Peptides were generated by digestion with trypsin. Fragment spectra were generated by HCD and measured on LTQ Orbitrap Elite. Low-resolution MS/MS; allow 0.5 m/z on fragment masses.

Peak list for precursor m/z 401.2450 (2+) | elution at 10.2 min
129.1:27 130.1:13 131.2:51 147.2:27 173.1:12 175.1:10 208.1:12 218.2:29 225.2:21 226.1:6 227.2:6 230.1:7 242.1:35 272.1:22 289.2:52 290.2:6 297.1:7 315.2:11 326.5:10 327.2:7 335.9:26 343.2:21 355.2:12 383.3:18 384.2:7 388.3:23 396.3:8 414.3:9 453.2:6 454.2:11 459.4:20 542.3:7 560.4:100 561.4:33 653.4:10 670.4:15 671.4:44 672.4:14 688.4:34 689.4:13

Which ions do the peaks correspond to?
129.1: y(1)-H2O | 147.2: y(1) | 218.2: y(2) | 225.2: b(2)-NH3 | 230.1: y(5)^2+ | 242.1: b(2) | 272.1: y(3)-NH3 | 289.2: y(3) | 315.2: a(3) | 343.2: b(3) | 388.3: y(4) | 396.3: b(4)-H2O | 414.3: b(4) | 459.4: y(5) | 542.3: y(6)-H2O | 560.4: y(6) | 561.4: y(6) isotope | 670.4: y(7)-H2O | 671.4: y(7)-NH3 | 672.4: y(7)-NH3 isotope | 688.4: y(7) | 689.4: y(7) isotope

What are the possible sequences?
IQTAVAAK
Confidence: 99%